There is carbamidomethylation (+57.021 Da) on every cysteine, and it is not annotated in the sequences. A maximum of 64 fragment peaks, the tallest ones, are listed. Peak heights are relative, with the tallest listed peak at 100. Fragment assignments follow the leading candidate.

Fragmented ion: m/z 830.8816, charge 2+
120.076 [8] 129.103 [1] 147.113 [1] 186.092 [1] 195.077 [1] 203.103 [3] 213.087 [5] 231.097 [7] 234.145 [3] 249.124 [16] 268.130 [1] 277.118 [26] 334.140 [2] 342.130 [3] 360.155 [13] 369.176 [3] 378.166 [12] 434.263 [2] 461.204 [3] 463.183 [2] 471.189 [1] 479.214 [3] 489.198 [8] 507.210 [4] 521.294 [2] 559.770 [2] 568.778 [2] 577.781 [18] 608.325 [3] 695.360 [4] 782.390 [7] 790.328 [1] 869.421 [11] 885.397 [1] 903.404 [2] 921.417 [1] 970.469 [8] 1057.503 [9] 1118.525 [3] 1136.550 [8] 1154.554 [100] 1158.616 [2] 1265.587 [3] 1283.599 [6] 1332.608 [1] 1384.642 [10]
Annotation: 147.113 (y1), 234.145 (y2), 434.263 (y4), 521.294 (y5), 608.325 (y6), 695.360 (y7), 782.390 (y8), 869.421 (y9), 970.469 (y10), 1057.503 (y11), 1154.554 (y12), 577.781 (y12(2+)), 1283.599 (y13), 1384.642 (y14), 277.118 (b2), 378.166 (b3), 507.210 (b4), 129.103 (y1-H2O), 1136.550 (y12-H2O), 568.778 (y12-H2O(2+)), 1265.587 (y13-H2O), 360.155 (b3-H2O), 489.198 (b4-H2O), 249.124 (a2), 479.214 (a4), 203.103 (internal-ET-CO), 213.087 (internal-ET-H2O), 231.097 (internal-ET)
Putative peptide: FETEPSTSSSSSSLSK
Estimated probability: 99%
Formula: C68H109N17O31
Monoisotopic mass: 1659.7475 Da
Precursor mass error: +0.7 ppm
Share of listed intensity explained: 89%
Bond coverage: 13 of 15
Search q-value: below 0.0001
Taxon: Sordaria macrospora
Stretches of unproven order: F1-E2, S13-L14

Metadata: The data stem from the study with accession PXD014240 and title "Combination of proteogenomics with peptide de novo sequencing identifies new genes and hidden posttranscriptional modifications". Sample from Sordaria macrospora. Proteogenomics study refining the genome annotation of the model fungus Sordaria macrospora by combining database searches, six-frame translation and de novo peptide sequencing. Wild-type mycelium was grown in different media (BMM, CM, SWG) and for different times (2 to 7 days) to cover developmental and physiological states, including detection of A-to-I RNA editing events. Conditions of this sample: strain: R19027 (wild type); genotype: wild type; genome: PRJNA391581; material: mycelium; time: 7 days; medium: BMM liquid medium; method: trypsin digestion, pH 8. Protease: trypsin.